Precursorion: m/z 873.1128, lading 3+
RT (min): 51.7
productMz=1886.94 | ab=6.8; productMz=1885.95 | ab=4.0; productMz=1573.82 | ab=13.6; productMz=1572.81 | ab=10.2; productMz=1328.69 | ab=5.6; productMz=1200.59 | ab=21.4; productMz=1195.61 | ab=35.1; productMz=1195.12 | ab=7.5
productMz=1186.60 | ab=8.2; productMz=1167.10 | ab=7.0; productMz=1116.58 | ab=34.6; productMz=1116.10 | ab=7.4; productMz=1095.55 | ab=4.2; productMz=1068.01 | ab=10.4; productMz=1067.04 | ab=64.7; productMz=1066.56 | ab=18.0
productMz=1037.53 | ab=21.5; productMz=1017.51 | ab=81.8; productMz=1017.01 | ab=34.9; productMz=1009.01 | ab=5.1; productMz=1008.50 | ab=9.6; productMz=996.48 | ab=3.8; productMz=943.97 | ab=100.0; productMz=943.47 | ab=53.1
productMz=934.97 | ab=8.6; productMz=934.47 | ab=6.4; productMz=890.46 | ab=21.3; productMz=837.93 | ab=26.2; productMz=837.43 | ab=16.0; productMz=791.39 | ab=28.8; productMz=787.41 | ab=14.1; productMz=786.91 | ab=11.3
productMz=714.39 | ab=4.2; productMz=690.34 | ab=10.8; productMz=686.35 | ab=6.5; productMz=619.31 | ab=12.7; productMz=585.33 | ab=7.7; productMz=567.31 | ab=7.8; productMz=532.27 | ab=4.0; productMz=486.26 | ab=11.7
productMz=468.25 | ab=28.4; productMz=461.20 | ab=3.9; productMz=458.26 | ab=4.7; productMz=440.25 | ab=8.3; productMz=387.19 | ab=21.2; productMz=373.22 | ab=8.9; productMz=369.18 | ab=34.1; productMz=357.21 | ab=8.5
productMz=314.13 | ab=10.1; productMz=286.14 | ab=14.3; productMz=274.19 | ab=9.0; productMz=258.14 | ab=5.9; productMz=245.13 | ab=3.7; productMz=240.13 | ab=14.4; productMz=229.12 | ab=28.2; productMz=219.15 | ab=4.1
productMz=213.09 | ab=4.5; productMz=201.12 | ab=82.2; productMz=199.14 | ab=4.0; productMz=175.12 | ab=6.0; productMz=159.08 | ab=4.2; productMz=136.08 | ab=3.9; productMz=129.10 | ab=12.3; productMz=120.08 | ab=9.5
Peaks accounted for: [(943.97, "y16^2+ 13C"), (201.12, "a2"), (1017.51, "y17^2+ 13C"), (943.47, "y16^2+"), (1017.01, "y17^2+"), (369.18, "b4-H2O"), (791.39, "y7"), (468.25, "b5-H2O"), (229.12, "b2"), (837.93, "y14^2+ 13C"), (1037.53, "y9"), (1200.59, "y10"), (890.46, "y8"), (387.19, "b4"), (837.43, "y14^2+"), (286.14, "b3"), (787.41, "y13^2+ 13C"), (1573.82, "y13 13C"), (619.31, "y5"), (486.26, "b5"), (786.91, "y13^2+"), (690.34, "y6"), (1572.81, "y13"), (314.13, "internal PDT"), (1008.50, "y17-NH3^2+"), (120.08, "Imm-F"), (274.19, "y2"), (373.22, "internal PFK"), (934.97, "y16-NH3^2+"), (357.21, "internal GTVV"), (1186.60, "y21-NH3^2+"), (567.31, "b6-H2O"), (585.33, "b6"), (1886.94, "y16 13C"), (686.35, "internal PDTPFK"), (934.47, "y16-H2O^2+"), (175.12, "y1"), (258.14, "a3"), (1328.69, "y11"), (458.26, "a5"), (213.09, "internal PD"), (159.08, "internal GT"), (714.39, "b7-H2O"), (1885.95, "y16"), (199.14, "internal VV"), (532.27, "y4"), (136.08, "Imm-Y"), (245.13, "internal FP")]
ID: DIGTVVFPDTPFKYFVTASEEVR [0.99]
PTMs: none | Chemical formula: C122H181N27O37 | Cleavages seen: 18 of 22 | Protein's organism: Akkermansia muciniphila | Precursor neutral mass: 2616.317 Da | Residues the ladder does not order: D1-I2, P8-D9, P11-F12

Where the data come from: Organism: Akkermansia muciniphila ATCC BAA-835. Sample conditions: strain: MucT (ATCC BAA-835); material: cells; medium: basal medium; treatment: vehicle control; time: 21 h. The digestion used trypsin. Spectra from Orbitrap Exploris 480, fragmentation method HCD.